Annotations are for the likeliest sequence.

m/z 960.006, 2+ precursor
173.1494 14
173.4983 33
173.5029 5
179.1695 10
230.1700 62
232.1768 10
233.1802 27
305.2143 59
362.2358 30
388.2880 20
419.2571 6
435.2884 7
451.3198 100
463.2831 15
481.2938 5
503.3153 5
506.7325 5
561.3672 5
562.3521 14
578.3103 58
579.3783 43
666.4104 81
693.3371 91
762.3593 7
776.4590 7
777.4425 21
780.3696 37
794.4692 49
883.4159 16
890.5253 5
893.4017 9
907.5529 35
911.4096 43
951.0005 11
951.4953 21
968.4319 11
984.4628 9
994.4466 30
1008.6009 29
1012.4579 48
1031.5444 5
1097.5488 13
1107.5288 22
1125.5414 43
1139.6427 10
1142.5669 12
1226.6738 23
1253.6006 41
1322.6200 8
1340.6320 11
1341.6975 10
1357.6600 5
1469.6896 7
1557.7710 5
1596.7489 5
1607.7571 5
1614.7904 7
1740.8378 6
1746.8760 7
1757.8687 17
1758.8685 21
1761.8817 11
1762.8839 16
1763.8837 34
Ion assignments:
  305.2143 cleaved tag
  362.2358 b1
  435.2884 a2
  451.3198 y1
  463.2831 b2
  561.3672 y2-18
  562.3521 y2-17
  578.3103 b3
  579.3783 y2
  666.4104 y3
  693.3371 b4
  762.3593 b5-18
  776.4590 y4-18
  777.4425 y4-17
  780.3696 b5
  794.4692 y4
  883.4159 a6
  890.5253 y5-17
  893.4017 b6-18
  907.5529 y5
  911.4096 b6
  951.0005 precursor-18^2+
  951.4953 precursor-17^2+
  984.4628 a7
  994.4466 b7-18
  1008.6009 y6
  1012.4579 b7
  1097.5488 a8
  1107.5288 b8-18
  1125.5414 b8
  1139.6427 y7
  1226.6738 y8
  1253.6006 b9
  1322.6200 b10-18
  1340.6320 b10
  1341.6975 y9
  1557.7710 y11
Call: [TMTpro]-GTDDSMTLQSQK[TMTpro]
Reliability: 0.99
Elemental formula: C67[13C]14H137N17[15N]4O29S | Theoretical neutral mass: 1917.9963 Da | Intensity explained: 74% | Bonds covered: 11 of 11 | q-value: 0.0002

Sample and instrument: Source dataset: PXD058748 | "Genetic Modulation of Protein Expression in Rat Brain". Sample source (organism): Rattus norvegicus. Sample details: material: whole brain. Digestion: trypsin. The spectra come from Orbitrap Fusion, and fragmentation was by HCD.